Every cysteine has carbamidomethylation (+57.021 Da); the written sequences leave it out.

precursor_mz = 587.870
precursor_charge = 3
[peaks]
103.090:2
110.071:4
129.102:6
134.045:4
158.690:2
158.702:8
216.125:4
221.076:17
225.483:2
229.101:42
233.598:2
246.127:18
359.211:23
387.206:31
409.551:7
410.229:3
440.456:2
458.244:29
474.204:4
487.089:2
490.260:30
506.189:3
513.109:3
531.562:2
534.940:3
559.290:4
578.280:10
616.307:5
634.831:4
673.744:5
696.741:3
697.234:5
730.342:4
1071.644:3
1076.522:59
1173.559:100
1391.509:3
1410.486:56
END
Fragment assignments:
- 134.045: y1 +D
- 221.076: y2 +S
- 1410.486: b12
- 696.741: b12-H2O 2+
- 697.234: b12-NH3 2+
- 110.071: imm(H)
Suggested sequence: VNGDDHHEEDM[Oxidation]DMSD
Match probability: 40%
Next best: VNGDDHHEEDMDM[Oxidation]SD [20%]; another sequence or form [40%]
The fragments leave the site open.
Neutral mass: 1760.588 Da

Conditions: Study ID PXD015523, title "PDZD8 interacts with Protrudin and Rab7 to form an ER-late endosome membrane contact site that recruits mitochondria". The sample was prepared from Homo sapiens. Experimental condition: strain: HCT116; material: cells; treatment: DSP crosslinking; extract: immunoprecipitation, on-bead tryptic digest. Proteins were digested with trypsin. The peptides were measured on Q Exactive Plus. Note that fragments of known charge are reported as if singly charged.